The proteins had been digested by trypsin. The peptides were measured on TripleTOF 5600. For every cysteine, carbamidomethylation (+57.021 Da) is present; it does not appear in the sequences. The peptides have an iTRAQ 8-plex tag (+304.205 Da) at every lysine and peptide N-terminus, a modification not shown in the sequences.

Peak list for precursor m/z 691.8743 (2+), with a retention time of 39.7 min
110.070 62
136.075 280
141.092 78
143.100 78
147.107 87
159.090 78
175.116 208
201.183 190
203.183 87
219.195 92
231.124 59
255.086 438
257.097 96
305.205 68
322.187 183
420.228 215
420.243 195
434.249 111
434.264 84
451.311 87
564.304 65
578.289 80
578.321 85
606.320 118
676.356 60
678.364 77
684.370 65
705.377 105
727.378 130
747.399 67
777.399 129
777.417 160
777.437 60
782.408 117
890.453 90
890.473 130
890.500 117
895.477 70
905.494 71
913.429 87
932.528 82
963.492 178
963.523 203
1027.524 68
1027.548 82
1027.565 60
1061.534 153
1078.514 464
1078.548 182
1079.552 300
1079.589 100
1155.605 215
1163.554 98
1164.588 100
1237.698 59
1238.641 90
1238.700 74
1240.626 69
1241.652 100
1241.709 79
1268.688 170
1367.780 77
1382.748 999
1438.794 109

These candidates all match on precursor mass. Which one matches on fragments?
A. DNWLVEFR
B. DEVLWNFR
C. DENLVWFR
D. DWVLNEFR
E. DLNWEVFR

Select D (DWVLNEFR).

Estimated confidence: 99%
Ions assigned:
| m/z | ion |
|---|---|
| 175.116 | y(1) |
| 420.243 | b(1) |
| 322.187 | y(2) |
| 963.492 | y(7) |
| 777.417 | y(6) |
| 606.320 | b(2) |
| 705.377 | b(3) |
| 578.321 | a(2) |
| 932.528 | b(5) |
| 159.090 | imm. W |
| 678.364 | y(5) |